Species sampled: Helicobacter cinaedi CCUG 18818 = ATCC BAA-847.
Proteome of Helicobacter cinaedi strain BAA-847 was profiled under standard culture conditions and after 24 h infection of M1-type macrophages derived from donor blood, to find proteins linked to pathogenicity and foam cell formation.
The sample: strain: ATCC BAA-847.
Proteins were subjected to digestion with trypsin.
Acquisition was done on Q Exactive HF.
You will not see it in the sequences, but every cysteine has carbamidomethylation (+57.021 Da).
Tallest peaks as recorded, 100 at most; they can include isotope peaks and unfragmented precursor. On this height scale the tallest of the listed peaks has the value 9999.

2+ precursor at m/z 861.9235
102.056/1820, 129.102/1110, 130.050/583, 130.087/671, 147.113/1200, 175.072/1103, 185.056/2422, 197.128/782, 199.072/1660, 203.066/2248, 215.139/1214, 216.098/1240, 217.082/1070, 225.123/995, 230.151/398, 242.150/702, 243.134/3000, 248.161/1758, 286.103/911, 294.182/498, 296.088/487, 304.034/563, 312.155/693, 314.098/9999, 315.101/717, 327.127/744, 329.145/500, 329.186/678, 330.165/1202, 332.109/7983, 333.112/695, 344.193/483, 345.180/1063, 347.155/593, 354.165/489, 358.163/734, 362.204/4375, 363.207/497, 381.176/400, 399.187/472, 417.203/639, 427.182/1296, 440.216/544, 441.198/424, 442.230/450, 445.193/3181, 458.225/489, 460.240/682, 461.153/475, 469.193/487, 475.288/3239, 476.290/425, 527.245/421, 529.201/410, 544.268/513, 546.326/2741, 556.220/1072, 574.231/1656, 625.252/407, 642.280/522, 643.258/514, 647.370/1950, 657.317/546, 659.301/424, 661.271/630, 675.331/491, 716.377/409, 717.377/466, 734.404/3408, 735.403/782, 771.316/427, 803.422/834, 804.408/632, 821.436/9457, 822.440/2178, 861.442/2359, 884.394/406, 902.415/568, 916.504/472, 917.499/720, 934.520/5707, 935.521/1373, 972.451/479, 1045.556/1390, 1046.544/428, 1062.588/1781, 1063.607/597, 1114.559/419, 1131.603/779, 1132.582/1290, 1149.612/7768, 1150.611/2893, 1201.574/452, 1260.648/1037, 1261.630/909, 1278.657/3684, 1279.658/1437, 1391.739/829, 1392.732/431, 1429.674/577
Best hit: DSELESQLSSTALNTK - almost certain
Chemical formula: C70H119N19O31
Monoisotopic mass: 1721.8319 Da
Precursor error: +0.3 ppm
Explained intensity: 85%
Cleavages seen: 15 of 15
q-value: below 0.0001
Observed mass: 1721.832 Da
Residues the ladder does not order: none
Identified fragments:
- imm E, 102.056
- y1-H2O, 129.102
- y1-NH3, 130.087
- y1, 147.113
- a2, 175.072
- b2-H2O, 185.056
- int(SE-H2O), 199.072
- b2, 203.066
- int(EL-CO), 215.139
- int(SQ), 216.098
- int(SE), 217.082
- int(EL-H2O), 225.123
- y2-H2O, 230.151
- int(QL), 242.150
- int(EL), 243.134
- y2, 248.161
- int(SEL-H2O), 312.155
- b3-H2O, 314.098
- b3-H2O isotope, 315.101
- int(SEL), 330.165
- b3, 332.109
- b3 isotope, 333.112
- y3-H2O, 344.193
- y3-NH3, 345.180
- int(SSTA), 347.155
- y3, 362.204
- y3 isotope, 363.207
- b4-H2O, 427.182
- b4, 445.193
- int(LESQ), 458.225
- y4, 475.288
- y4 isotope, 476.290
- y5, 546.326
- b5-H2O, 556.220
- b5, 574.231
- b6-H2O, 643.258
- y6, 647.370
- b6, 661.271
- y7-NH3, 717.377
- y7, 734.404
- y7 isotope, 735.403
- b7-H2O, 771.316
- y8-H2O, 803.422
- y15 2+, 804.408
- y8, 821.436
- y8 isotope, 822.440
- b8-H2O, 884.394
- b8, 902.415
- y9-H2O, 916.504
- y9-NH3, 917.499
- y9, 934.520
- y9 isotope, 935.521
- y10-NH3, 1045.556
- y10, 1062.588
- y11-H2O, 1131.603
- y11-NH3, 1132.582
- y11, 1149.612
- y11 isotope, 1150.611
- y12-H2O, 1260.648
- y12-NH3, 1261.630
- y12, 1278.657
- y12 isotope, 1279.658
- y13, 1391.739
- y13 isotope, 1392.732